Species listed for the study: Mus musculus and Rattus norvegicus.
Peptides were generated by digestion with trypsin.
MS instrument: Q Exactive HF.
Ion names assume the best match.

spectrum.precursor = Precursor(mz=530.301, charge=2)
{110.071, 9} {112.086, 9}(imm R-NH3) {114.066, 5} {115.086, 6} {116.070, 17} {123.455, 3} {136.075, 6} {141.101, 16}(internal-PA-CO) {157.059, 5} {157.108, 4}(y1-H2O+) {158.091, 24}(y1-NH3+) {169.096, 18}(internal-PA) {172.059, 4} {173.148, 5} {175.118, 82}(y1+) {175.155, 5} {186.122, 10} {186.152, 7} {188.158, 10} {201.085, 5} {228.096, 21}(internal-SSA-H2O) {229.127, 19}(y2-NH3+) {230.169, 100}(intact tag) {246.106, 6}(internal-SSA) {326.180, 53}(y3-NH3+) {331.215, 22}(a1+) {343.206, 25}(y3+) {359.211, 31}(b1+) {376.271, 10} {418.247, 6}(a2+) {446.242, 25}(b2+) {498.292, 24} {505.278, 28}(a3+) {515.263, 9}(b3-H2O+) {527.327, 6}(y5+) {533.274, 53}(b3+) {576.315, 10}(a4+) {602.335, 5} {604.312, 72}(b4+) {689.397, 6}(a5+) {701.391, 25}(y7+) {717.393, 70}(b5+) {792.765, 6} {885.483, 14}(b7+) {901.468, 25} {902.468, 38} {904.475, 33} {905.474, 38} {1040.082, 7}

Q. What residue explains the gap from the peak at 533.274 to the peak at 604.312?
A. The interval measures 71.038 and matches alanine (A), residue mass 71.037.

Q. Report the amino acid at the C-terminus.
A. It is arginine (R).

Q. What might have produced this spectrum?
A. (tmt)-ESSAIPAR (99%)

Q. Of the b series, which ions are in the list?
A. b1, b2, b3, b4, b5 and b7.

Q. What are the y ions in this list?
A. y1, y3, y5 and y7.

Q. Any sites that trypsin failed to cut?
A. Zero.

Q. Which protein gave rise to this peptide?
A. GRIP1-associated protein 1 (Gripap1, Q8VD04, Mus musculus), residues 645 to 652; the same sequence is also encoded elsewhere (other genes: 1).